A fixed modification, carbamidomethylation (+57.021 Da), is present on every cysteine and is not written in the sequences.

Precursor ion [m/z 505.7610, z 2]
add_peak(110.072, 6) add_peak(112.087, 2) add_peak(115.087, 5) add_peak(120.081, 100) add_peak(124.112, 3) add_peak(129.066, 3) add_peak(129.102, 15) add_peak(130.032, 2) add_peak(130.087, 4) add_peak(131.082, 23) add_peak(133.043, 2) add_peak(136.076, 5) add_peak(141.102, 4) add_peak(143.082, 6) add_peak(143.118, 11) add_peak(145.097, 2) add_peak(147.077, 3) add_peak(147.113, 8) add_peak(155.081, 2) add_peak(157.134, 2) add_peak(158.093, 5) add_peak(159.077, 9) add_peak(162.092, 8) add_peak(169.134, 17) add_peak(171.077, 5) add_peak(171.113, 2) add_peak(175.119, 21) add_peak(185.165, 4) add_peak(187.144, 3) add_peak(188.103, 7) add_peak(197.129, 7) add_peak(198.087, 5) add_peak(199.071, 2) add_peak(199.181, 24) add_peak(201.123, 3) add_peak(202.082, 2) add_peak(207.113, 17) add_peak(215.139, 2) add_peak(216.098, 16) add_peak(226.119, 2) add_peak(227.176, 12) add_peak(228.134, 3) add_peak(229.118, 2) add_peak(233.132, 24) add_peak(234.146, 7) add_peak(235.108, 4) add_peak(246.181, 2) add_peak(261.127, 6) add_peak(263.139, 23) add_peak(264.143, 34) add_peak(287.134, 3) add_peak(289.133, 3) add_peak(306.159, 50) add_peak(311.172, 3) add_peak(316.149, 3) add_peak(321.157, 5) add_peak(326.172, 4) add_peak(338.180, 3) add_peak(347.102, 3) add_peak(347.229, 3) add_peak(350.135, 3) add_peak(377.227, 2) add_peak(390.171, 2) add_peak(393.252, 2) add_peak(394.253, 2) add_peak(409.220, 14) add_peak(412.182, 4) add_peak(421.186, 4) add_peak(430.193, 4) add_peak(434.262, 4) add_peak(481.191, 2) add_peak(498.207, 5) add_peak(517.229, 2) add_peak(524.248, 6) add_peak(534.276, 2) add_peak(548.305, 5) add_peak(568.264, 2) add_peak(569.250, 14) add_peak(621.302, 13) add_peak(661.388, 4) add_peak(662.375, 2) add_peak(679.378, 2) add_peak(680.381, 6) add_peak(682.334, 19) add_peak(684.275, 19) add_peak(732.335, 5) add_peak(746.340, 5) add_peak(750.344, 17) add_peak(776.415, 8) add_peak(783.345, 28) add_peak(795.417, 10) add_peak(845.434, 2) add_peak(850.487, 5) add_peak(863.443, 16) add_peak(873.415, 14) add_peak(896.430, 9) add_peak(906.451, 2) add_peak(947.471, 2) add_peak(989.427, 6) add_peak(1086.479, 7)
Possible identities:
  FSDLNSLSK - 99%
PTMs: none
Formula: C44H71N11O16
Mass error: -0.6 ppm
Matched intensity: 25%
Cleavages seen: 8 of 8
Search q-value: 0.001
Residues whose order the peaks leave open: none
Peak identities:
Imm-F 120.081
y1-H2O 129.102
y1-NH3 130.087
y1 147.113
a2 207.113
y2 234.146
b2 235.108
internal SDL 316.149
y3 347.229
b3 350.135
internal SDLN 430.193
y4 434.262
y5 548.305
y6 661.388
y7 776.415
y8-H2O 845.434
y8 863.443

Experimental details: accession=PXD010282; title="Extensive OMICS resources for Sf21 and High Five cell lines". The study's record names Spodoptera frugiperda and Trichoplusia ni. Sample conditions: strain: Sf21; material: cells; extract: tryptic peptides, high pH reversed-phase prefractionated; method: MaxQuant Andromeda peak list, HCD FTMS. Proteins were cut into peptides with trypsin. The peak lists were processed by MaxQuant, which moves fragments of known charge to their 1+ m/z.